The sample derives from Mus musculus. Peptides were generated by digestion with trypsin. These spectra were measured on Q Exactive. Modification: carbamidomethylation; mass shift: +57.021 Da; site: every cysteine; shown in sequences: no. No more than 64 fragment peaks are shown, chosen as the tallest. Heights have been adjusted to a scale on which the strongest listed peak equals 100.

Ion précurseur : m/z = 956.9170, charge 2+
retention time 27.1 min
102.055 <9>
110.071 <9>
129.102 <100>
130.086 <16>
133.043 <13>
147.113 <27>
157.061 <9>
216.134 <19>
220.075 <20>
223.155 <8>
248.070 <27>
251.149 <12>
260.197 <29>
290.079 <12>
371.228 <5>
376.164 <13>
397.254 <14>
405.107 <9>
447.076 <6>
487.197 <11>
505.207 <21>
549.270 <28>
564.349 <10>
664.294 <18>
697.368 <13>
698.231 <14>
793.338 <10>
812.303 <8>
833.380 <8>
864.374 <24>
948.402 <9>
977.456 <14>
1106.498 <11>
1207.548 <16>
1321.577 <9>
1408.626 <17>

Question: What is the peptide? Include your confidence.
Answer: CSKESNTELAEDCEIK, secure

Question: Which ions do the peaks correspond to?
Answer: imm(E) = 102.055, y1-H2O = 129.102, y1-NH3 = 130.086, a1 = 133.043, y1 = 147.113, int. SK = 216.134, a2 = 220.075, b2 = 248.070, y2 = 260.197, int. CE = 290.079, y3-H2O = 371.228, b3 = 376.164, int. EDC = 405.107, b4-H2O = 487.197, b4 = 505.207, y4 = 549.270, y5 = 664.294, y6 = 793.338, y14^2 = 833.380, y7 = 864.374, p-NH3^2 = 948.402, y8 = 977.456, y9 = 1106.498, y10 = 1207.548, y12 = 1408.626

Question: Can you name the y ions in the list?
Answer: y1, y2, y4, y5, y6, y7, y8, y9, y10, y12 and y14.